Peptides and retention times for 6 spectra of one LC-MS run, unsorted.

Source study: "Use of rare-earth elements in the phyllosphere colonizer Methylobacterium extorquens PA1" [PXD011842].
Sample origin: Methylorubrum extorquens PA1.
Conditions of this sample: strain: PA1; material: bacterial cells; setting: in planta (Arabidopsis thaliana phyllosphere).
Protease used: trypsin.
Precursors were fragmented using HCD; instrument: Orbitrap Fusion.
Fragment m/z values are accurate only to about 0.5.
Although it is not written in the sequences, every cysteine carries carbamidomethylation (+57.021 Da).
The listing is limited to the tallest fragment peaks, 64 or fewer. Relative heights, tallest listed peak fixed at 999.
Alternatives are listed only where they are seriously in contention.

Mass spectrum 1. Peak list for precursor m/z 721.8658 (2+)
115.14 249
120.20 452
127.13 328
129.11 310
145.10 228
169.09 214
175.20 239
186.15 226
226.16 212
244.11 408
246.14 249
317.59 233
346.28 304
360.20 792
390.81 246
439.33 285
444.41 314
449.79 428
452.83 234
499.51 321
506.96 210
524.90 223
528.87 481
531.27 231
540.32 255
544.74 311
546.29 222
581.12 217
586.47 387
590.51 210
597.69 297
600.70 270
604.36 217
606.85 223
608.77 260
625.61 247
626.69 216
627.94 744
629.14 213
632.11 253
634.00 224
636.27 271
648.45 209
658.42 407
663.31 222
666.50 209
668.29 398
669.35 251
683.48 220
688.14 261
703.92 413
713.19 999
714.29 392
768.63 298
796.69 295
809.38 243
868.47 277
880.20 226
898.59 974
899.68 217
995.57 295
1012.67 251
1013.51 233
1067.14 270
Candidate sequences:
* DDEANPSKGVLAAR: 99%
Peak identities: 713.19 [precursor-H2O++], 898.59 [y9], 360.20 [b3], 449.79 [y9++], 586.47 [y6], 995.57 [y10-NH3 or b10-H2O], 1012.67 [y10], 246.14 [y2], 175.20 [y1], 606.85 [y12++], 899.68 [y9 isotope], 506.96 [y10++]
Eluted at 29.9 min

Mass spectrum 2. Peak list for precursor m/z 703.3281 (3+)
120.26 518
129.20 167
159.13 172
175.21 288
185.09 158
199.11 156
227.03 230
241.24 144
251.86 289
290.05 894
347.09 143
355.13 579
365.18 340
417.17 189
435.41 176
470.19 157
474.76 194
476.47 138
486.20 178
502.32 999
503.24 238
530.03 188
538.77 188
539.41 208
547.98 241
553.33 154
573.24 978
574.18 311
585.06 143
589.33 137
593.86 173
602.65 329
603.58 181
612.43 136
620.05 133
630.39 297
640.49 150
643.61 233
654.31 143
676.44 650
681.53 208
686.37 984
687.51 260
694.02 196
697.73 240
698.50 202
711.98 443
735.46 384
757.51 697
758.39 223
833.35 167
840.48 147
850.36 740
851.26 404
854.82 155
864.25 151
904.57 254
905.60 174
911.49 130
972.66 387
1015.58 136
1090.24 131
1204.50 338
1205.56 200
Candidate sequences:
* HNLPSGEDPEQFALAPDDR: 99%
Peak identities: 502.32 [y4], 686.37 [y6], 573.24 [y5], 290.05 [y2], 850.36 [b8], 757.51 [y7], 676.44 [b12++], 120.26 [immonium F], 711.98 [b13++], 851.26 [b8 isotope], 735.46 [b7], 365.18 [b3], 1204.50 [b11], 602.65 [b11++], 574.18 [y5 isotope], 175.21 [y1], 904.57 [y8], 503.24 [y4 isotope], 758.39 [y7 isotope], 1205.56 [b11 isotope], 538.77 [b10++], 905.60 [y8 isotope], 593.86 [b11-H2O++], 833.35 [b8-NH3], 347.09 [b3-H2O], 589.33 [b6-NH3]
Eluted at 54.7 min

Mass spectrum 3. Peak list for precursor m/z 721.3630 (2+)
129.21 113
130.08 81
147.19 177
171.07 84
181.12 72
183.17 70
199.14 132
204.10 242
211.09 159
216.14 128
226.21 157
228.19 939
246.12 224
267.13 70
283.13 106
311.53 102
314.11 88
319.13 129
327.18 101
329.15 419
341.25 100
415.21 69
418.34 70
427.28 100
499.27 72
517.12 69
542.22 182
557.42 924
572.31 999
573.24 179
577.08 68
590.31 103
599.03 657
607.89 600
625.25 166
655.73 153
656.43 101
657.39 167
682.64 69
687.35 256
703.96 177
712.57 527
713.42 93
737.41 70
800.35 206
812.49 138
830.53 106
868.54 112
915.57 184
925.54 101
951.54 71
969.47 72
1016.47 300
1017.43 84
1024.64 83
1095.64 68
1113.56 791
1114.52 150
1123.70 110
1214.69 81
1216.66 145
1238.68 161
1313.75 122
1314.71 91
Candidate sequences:
* LNTPTDLDPNDVK: 99%
Peak identities: 572.31 [y5], 228.19 [b2], 557.42 [y10++], 1113.56 [y10], 599.03 [y11-H2O++], 607.89 [y11++], 712.57 [precursor-H2O++], 329.15 [b3], 1016.47 [y9], 687.35 [y6], 246.12 [y2], 800.35 [y7], 915.57 [y8], 573.24 [y5 isotope], 147.19 [y1], 625.25 [b6-NH3], 211.09 [b2-NH3], 1114.52 [y10 isotope], 129.21 [y1-H2O], 1017.43 [y9 isotope], 1214.69 [y11], 499.27 [a5], 737.41 [b7-H2O], 1095.64 [y10-H2O]
Eluted at 49.1 min

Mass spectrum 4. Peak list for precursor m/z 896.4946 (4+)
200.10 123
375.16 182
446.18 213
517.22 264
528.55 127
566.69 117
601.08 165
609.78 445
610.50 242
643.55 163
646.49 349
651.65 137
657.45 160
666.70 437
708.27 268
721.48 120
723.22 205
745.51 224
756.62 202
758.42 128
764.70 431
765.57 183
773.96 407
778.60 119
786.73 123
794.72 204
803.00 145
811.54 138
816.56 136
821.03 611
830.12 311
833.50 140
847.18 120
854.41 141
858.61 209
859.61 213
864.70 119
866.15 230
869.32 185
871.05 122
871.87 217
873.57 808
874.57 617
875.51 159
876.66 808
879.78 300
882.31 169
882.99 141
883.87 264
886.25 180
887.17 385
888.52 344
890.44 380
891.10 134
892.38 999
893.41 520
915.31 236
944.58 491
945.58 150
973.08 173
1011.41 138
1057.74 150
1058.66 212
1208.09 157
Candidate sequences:
* EVHKVDPADVQILTLGIDAAQQAILAGAVEAATVR: 99%
Peak identities: 892.38 [precursor-H2O++++], 876.66 [b8], 873.57 [y9], 944.58 [y10], 609.78 [b11++], 666.70 [b12++], 646.49 [y6], 830.12 [b15++], 708.27 [b6], 517.22 [y5], 915.31 [b17++], 745.51 [y7], 446.18 [y4], 858.61 [b16++ or b8-H2O], 723.22 [b13++], 375.16 [y3], 945.58 [y10 isotope], 1057.74 [y11], 816.56 [y8]
Eluted at 108.4 min

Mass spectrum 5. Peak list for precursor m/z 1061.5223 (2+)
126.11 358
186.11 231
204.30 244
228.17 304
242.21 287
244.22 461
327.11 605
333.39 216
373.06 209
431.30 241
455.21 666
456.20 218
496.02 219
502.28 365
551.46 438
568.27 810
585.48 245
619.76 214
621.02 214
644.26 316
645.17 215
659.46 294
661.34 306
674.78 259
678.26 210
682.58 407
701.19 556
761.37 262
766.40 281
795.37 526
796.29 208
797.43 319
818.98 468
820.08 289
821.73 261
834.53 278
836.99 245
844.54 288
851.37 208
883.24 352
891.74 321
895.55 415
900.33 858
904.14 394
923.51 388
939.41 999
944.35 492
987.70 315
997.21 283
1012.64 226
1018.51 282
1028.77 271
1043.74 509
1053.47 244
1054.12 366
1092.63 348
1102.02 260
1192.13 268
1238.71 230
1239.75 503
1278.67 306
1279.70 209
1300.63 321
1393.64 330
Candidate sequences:
* IMAGIDKDWTGEGFVAQGAR: 99%
Peak identities: 939.41 [y18++ or b18++], 818.98 [y15++], 904.14 [y17++], 502.28 [y5], 1092.63 [y11], 1393.64 [y13], 1278.67 [y12], 228.17 [y2-H2O], 659.46 [b12++], 844.54 [b8], 761.37 [y14++ or b14++], 431.30 [y4], 1012.64 [b9-H2O], 1279.70 [y12 isotope], 373.06 [b4]
Eluted at 65.5 min

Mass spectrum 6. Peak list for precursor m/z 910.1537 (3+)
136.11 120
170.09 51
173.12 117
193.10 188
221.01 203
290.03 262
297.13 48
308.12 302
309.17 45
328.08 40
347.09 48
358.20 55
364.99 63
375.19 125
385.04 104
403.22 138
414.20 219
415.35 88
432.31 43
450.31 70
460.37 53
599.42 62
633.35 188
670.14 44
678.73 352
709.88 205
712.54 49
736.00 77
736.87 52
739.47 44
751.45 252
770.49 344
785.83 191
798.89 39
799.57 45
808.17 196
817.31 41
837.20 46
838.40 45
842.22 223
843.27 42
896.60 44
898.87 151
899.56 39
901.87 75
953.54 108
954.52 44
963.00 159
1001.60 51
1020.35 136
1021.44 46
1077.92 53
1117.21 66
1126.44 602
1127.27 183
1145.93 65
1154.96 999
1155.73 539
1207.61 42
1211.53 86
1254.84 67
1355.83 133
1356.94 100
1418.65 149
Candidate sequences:
* GYSIGPDDQLIVDPEKTTSLGKPIGK: 99%
Peak identities: 1154.96 [y22++], 1126.44 [y21++], 678.73 [y13++], 770.49 [y22+++], 308.12 [b3], 290.03 [b3-H2O], 751.45 [y21+++], 842.22 [y16++], 414.20 [y4], 221.01 [b2], 808.17 [y23+++], 785.83 [y15++], 193.10 [a2], 963.00 [y18++], 898.87 [y17++], 403.22 [b4-H2O or b8++], 1020.35 [y19++], 1355.83 [y13], 136.11 [immonium Y], 953.54 [y18-H2O++], 1356.94 [y13 isotope], 1211.53 [y23++], 1117.21 [y21-H2O++], 599.42 [y6], 1001.60 [y10], 712.54 [y7], 799.57 [y8]
Eluted at 64.5 min